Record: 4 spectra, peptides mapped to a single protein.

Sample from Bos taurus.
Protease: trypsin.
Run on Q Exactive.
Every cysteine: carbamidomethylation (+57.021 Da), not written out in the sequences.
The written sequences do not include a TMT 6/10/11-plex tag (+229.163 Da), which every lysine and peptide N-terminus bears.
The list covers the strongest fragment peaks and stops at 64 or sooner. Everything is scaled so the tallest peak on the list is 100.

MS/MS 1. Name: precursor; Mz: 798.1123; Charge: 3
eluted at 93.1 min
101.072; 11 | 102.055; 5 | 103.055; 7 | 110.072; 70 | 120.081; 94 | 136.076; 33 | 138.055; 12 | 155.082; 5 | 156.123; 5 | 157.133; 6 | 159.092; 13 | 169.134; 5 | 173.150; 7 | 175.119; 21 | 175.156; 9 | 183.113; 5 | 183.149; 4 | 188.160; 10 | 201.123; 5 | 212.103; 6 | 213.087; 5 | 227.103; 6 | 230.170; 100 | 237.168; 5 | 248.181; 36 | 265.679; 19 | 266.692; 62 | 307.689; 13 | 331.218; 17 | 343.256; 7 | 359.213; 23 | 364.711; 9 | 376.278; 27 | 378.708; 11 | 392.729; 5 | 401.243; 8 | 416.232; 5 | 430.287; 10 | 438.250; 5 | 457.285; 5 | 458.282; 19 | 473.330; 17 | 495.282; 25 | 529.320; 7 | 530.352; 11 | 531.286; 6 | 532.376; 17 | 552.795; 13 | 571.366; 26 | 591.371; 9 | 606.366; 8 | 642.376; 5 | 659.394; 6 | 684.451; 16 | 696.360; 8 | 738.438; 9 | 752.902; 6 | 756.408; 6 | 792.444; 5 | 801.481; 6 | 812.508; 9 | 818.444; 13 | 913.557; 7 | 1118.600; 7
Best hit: EVLLQTFLDDTSPGDKR 0.99
Peak identities: 230.170 whole tag | 120.081 imm(F) | 266.692 y2++ | 571.366 b3 | 495.282 y7++ | 359.213 b1 | 175.119 y1 | 458.282 b2 | 331.218 a1 | 532.376 y2 | 684.451 b4 | 552.795 y8++ | 101.072 imm(Q) | 430.287 a2 | 812.508 b5 | 401.243 y5++ | 913.557 b6 | 801.481 y5 | 102.055 imm(E) | 392.729 y5-NH3++

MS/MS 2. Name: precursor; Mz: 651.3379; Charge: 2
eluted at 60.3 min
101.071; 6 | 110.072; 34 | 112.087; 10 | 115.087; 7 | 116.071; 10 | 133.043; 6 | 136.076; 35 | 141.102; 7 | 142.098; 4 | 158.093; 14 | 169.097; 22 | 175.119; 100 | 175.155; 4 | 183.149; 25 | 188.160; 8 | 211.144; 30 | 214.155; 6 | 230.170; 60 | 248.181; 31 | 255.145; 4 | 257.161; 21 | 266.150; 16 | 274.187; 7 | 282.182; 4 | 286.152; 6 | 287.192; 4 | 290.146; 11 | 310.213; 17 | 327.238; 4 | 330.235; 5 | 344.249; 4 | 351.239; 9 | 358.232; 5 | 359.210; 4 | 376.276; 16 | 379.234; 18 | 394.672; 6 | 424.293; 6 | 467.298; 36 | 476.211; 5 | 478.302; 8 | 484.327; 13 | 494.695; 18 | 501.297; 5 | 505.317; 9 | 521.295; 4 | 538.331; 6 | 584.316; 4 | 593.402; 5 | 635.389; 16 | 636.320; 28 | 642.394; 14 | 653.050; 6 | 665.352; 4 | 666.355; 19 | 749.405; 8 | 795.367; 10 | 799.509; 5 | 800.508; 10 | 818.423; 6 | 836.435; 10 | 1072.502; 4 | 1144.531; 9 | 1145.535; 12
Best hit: GAYDLSYQR 0.99
Peak identities: 175.119 y1 | 230.170 whole tag | 136.076 imm(Y) | 636.320 b4 | 666.355 y5 | 158.093 y1-NH3 | 112.087 imm(R-NH3) | 836.435 b6 | 749.405 b5 | 818.423 b6-H2O | 101.071 imm(Q) | 286.152 y2-NH3 | 330.235 a2 | 358.232 b2 | 287.192 b1 | 521.295 b3

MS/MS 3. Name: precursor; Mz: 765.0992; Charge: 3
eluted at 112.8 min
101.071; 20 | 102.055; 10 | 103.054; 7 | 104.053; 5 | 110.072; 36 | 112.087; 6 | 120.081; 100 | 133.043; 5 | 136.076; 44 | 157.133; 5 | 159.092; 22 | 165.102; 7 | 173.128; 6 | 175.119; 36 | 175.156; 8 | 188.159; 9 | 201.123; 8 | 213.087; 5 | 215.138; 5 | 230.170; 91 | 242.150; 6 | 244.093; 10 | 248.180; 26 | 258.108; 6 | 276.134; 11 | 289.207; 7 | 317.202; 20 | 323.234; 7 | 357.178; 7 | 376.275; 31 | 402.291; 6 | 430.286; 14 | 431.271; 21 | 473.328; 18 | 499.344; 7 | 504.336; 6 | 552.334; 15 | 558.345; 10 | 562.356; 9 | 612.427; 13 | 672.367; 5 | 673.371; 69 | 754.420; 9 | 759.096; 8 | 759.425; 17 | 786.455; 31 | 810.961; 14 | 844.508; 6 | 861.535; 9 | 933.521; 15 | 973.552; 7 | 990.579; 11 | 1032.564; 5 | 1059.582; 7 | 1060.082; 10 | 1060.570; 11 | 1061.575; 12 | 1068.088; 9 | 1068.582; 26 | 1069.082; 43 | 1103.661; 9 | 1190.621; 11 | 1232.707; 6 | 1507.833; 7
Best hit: SLQDIFQEIESELKR 0.99
Peak identities: 120.081 imm(F) | 230.170 whole tag | 673.371 b4 | 175.119 y1 | 786.455 b5 | 431.271 y5++ | 317.202 b1 | 101.071 imm(Q) | 759.425 prec-NH3+++ | 933.521 b6 | 552.334 y7++ | 810.961 y11++ | 430.286 b2 | 1061.575 b7 | 990.579 y6 | 1190.621 b8 | 276.134 int FQ | 244.093 int QD | 102.055 imm(E) | 558.345 b3 | 1060.082 b14++ | 1103.661 y7 | 861.535 y5 | 754.420 y10++ | 759.096 prec-H2O+++ | 323.234 y3++ | 357.178 int LQD | 1507.833 y10 | 973.552 y6-NH3 | 289.207 a1 | 258.108 int QE | 402.291 a2 | 844.508 y5-NH3 | 1232.707 y8 | 112.087 imm(R-NH3) | 242.150 int LQ | 672.367 y9-NH3++

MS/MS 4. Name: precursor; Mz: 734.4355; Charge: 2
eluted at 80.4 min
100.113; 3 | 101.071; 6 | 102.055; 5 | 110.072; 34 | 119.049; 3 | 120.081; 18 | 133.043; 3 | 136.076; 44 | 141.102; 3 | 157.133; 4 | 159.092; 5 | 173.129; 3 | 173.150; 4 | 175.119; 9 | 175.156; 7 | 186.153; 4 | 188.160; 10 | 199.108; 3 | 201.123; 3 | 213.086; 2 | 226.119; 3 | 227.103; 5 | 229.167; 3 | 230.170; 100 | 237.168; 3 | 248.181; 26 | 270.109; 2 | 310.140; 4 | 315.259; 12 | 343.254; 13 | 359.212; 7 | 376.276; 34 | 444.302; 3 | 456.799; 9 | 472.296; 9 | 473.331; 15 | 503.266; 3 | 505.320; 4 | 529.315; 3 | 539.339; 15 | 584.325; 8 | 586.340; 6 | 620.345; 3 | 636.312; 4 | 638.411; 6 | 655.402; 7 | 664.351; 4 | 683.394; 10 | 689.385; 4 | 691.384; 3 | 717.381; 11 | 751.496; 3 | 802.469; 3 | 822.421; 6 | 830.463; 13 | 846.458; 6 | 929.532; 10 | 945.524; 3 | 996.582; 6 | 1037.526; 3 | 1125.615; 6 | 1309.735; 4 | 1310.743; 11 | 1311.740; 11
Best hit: IEGGMLVYK 0.99
Peak identities: 230.170 whole tag | 136.076 imm(Y) | 376.276 y1 | 539.339 y2 | 343.254 b1 | 830.463 b6 | 315.259 a1 | 717.381 b5 | 929.532 b7 | 472.296 b2 | 586.340 b4 | 1125.615 y8 | 638.411 y3 | 996.582 y7 | 102.055 imm(E) | 689.385 a5 | 751.496 y4 | 802.469 a6 | 529.315 b3 | 444.302 a2

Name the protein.
Apolipoprotein B (APOB, E1BNR0).